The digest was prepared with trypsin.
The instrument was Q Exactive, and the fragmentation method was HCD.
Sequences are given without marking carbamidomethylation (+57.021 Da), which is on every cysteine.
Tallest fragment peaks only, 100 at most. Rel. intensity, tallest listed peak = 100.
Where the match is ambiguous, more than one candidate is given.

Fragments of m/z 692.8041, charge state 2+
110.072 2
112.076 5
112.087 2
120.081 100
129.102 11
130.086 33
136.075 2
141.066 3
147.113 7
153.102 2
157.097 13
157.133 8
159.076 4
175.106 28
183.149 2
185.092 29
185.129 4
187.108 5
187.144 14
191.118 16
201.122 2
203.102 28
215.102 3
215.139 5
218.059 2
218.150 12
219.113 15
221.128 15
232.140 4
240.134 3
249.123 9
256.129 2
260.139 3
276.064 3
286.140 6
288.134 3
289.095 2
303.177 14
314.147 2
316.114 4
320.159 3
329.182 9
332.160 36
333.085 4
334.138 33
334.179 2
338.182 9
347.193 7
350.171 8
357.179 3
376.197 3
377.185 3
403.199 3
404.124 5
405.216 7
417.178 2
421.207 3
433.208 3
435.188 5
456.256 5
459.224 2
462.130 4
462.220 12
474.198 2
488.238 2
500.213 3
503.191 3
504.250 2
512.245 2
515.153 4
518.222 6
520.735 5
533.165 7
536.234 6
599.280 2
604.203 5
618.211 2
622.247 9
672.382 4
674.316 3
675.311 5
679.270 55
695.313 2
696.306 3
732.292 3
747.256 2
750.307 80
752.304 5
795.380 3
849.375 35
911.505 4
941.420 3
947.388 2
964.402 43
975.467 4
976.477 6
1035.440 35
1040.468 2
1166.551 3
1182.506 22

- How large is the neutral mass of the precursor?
  Multiplying (m/z − 1.00728) by 2 gives a neutral mass of 1383.594 Da.

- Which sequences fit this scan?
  {"TTFADVAGCDEAK": 0.99}

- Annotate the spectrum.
  120.081 (immonium F), 750.307 (y7), 679.270 (y6), 964.402 (y9), 332.160 (b3-18), 1035.440 (y10), 849.375 (y8), 130.086 (y1-17), 334.138 (int FAD), 185.092 (b2-18), 175.106 (a2), 203.102 (b2), 1182.506 (y11), 191.118 (int FA-28), 219.113 (int FA), 221.128 (int TF-28), 462.220 (y4), 218.150 (y2), 129.102 (y1-18), 329.182 (y3-18), 249.123 (int TF), 622.247 (y5), 350.171 (b3), 147.113 (y1), 347.193 (y3), 536.234 (b5), 518.222 (y10(2+)), 286.140 (int ADV), 404.124 (int AGCD), 435.188 (int TFAD), 187.108 (int DV-28), 333.085 (int GCD), 316.114 (int DEA), 462.130 (int GCDE), 215.102 (int DV), 320.159 (int TFA), 403.199 (b4-18), 421.207 (b4), 732.292 (y7-18), 433.208 (int FADV), 357.179 (int ADVA), 276.064 (int CD), 289.095 (int AGC), 201.122 (y2-17), 218.059 (int GC)

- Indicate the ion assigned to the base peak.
  m/z 120.081 is labelled immonium F, which refers to the immonium ion of phenylalanine.

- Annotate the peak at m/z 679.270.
  mz=679.270; ion=y6; description=the last 6 residues (GCDEAK), charge 1+